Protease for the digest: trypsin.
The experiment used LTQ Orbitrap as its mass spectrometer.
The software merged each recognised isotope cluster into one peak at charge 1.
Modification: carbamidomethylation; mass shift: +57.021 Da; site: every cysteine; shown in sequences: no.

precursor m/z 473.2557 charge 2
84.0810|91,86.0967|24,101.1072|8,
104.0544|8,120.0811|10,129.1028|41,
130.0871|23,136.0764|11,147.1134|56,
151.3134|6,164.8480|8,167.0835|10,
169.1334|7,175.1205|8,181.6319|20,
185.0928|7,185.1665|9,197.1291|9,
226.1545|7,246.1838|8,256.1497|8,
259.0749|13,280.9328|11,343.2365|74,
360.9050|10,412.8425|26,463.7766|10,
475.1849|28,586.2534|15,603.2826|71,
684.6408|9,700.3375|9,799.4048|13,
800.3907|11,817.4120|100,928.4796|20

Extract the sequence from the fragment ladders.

The precursor appears at m/z 473.2557 with charge 2+; its neutral mass is 944.497 Da.

The y ladder begins at 19.018 (water plus a proton) and is read from the C-terminus:
y1 147.1134: +128.0956 = K
y2 246.1838: +99.0704 = V
y3 343.2365: +97.0527 = P
y ion 817.4120: +474.1755 = residues not identified by this step
Step from the final y ion to the whole peptide (MH+): 128.09 = K

b series, N-terminal residue first, counted from a proton (1.007):
b2 226.1545: +225.1472 = tentatively K + P, order unknown
b ion 603.2826: +377.1281 = residues not identified by this step
b ion 700.3375: +97.0549 = P
b ion 799.4048: +99.0673 = V
Between the last b ion and the whole peptide (MH+ - H2O): 128.09 = K

Joining the ladders at b 226.1545 and y 817.4120: 97.06 = P

Together the steps give KP{377.1281}PVK, with each open stretch written as its mass.

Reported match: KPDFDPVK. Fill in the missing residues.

Gap 377.1281 -> DFD (377.122)
Its calculated mass is 944.497 Da, and the precursor gives 944.497.

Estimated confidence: 98%
Interpreted peaks:
- y7, 817.41
- Imm-K-NH3, 84.08
- y3, 343.24
- b5, 603.28
- y1, 147.11
- y1-H2O, 129.10
- int(PDFD), 475.18
- y1-NH3, 130.09
- b5-NH3, 586.25
- b7, 799.40
- y7-NH3, 800.39
- Imm-F, 120.08
- b6, 700.34
- int(PV), 197.13
- y2, 246.18
- a1, 101.11
- int(PV-CO), 169.13
- b2, 226.15